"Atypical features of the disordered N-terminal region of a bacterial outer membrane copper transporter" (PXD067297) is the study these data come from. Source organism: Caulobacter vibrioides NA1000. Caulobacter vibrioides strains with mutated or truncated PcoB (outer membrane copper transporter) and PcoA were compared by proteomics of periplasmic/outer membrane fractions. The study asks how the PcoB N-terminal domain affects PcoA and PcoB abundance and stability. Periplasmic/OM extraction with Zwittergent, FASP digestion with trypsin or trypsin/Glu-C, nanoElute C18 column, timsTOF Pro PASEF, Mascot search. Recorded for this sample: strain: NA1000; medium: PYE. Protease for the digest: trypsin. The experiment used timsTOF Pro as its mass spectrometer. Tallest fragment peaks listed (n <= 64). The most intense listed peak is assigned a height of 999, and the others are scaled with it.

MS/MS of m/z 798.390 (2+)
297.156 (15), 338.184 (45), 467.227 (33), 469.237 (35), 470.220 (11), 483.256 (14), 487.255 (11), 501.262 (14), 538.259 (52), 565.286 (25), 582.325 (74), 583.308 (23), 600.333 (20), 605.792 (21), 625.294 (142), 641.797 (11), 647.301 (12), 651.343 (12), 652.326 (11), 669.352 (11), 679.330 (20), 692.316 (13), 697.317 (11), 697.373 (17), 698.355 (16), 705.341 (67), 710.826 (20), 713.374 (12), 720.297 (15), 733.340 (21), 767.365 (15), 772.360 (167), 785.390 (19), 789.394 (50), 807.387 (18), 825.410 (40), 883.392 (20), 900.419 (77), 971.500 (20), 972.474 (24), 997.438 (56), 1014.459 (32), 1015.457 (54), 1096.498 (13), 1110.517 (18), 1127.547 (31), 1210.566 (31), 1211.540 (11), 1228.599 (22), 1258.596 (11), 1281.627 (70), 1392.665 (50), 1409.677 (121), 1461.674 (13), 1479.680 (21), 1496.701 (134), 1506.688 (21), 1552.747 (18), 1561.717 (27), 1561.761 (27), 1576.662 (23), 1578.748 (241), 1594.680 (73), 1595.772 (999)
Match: VSQAT[Dehydrated]LNQFSAEYR
Match probability: 85%
Not ruled out: other [15%]
PTMs: dehydration on T5
Elemental formula: C70H106N20O23
Intensity explained: 72%
Backbone bonds with an ion: 12 of 13
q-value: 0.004
Taxon: Caulobacter vibrioides
Neutral mass: 1594.765 Da
Residues the ladder does not order: Y13-R14
Fragment matches: 297.156 is b3-H2O | 338.184 is y2 | 467.227 is y3 | 469.237 is b5 | 538.259 is y4 | 582.325 is b6 | 605.792 is y10^2 | 625.294 is y5 | 679.330 is b7-NH3 | 705.341 is y12^2 | 772.360 is y6 | 789.394 is precursor-H2O^2 | 807.387 is b8-NH3 | 883.392 is y7-NH3 | 900.419 is y7 | 971.500 is b9 | 997.438 is y8-NH3 | 1014.459 is y8 | 1110.517 is y9-NH3 | 1127.547 is y9 | 1210.566 is y10 | 1258.596 is b12 | 1281.627 is y11 | 1392.665 is y12-NH3 | 1409.677 is y12 | 1479.680 is y13-NH3 | 1496.701 is y13 | 1595.772 is precursor